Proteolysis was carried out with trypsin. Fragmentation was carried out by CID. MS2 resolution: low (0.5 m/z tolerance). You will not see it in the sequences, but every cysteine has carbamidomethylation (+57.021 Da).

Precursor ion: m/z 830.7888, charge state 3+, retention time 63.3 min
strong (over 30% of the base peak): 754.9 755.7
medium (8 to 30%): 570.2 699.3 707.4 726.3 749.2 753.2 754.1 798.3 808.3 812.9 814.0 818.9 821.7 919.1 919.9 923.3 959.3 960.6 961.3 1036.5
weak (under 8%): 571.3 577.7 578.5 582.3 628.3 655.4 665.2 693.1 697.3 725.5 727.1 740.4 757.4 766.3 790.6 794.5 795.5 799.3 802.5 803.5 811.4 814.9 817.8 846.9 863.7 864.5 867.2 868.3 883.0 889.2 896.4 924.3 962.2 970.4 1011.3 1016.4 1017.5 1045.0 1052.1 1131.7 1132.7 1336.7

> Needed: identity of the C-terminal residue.
K = lysine.

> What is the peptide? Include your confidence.
DLPPELVFKPVTPSTAVEPSPAAK
Chance of being right: 0.99
Also possible: nothing close

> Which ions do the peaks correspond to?
y6 (570.2); y7 +E (699.3); y8 +V (798.3); y13^2 (628.3); y15^2 +PV (726.3); y16^2 +K (790.6); y22^2 (1131.7); y22^3 (754.9); b6 (665.2); b15^2 (811.4); b16^2 +A (846.9); b17^2 +V (896.4); y8 isotope (799.3)

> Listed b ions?
b6, b15, b16 and b17.